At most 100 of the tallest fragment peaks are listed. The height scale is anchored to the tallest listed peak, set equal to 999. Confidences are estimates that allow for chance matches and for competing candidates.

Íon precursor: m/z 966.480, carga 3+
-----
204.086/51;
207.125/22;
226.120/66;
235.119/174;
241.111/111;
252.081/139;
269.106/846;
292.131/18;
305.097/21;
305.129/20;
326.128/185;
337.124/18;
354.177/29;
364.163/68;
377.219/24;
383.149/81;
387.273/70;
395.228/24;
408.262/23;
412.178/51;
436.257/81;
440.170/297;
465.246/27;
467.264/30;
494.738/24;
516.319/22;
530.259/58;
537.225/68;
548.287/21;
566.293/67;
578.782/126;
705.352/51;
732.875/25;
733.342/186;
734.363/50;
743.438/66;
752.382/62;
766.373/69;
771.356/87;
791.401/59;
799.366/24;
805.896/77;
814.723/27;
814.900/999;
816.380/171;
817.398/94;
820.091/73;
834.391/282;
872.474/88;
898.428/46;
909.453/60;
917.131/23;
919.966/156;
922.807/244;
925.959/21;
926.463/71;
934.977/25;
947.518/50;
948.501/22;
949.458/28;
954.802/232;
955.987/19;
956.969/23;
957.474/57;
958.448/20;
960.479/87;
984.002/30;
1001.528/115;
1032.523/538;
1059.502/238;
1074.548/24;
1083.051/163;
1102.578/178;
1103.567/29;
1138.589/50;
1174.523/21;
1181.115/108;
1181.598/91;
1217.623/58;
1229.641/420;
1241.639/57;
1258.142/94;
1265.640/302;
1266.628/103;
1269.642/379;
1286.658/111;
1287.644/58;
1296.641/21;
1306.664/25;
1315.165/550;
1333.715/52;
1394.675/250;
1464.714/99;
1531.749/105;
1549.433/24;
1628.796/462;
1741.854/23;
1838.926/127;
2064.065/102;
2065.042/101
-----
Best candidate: MHGGGPPVTPGAPIPHEYTEENIELVR 99%
Mods: none
Chemical formula: C128H197N35O40S
Cleavages seen: 21 of 26
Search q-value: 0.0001
Source protein: C-1-tetrahydrofolate synthase, cytoplasmic (PSYICH_LOCUS15104, A0A9P0GLG2)
Residues: 736-762
Neutral mass: 2896.418 Da
Order taken from the database: M1-H2, P7-V8, N22-I23, L25-R27
Identified fragments:
207.13 → int(PH-CO)
226.12 → int(PGA)
235.12 → int(PH)
241.11 → a2
269.11 → b2
326.13 → b3
364.16 → int(PHE)
383.15 → b4
387.27 → y3
395.23 → int(PPVT)
412.18 → a5
436.26 → int(PGAPI)
440.17 → b5
494.74 → b11²⁺
516.32 → y4
530.26 → b12²⁺
537.23 → b6
578.78 → b13²⁺
705.35 → a8
733.34 → b8
743.44 → y6
752.38 → b16²⁺
766.37 → y12²⁺
805.90 → y13-H2O²⁺
814.90 → y13²⁺
816.38 → b9-H2O
834.39 → b9
872.47 → y7
898.43 → b18²⁺
919.97 → y15²⁺
960.48 → p-H2O³⁺
984.00 → y17²⁺
1001.53 → y8
1032.52 → y18²⁺
1059.50 → b12
1074.55 → y19-NH3²⁺
1083.05 → y19²⁺
1102.58 → y9
1181.12 → y21²⁺
1229.64 → y22²⁺
1241.64 → a14
1258.14 → y23²⁺
1265.64 → y10
1269.64 → b14
1286.66 → y24²⁺
1306.66 → y25-NH3²⁺
1315.17 → y25²⁺
1394.68 → y11
1531.75 → y12
1628.80 → y13
1741.85 → y14
1838.93 → y15
2064.07 → y18

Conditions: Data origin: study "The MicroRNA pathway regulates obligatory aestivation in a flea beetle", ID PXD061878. Sample source (organism): Psylliodes chrysocephalus. Conditions of this sample: material: whole body, adult females (pool of 4). Proteolysis: trypsin. These are HCD spectra acquired on Q Exactive.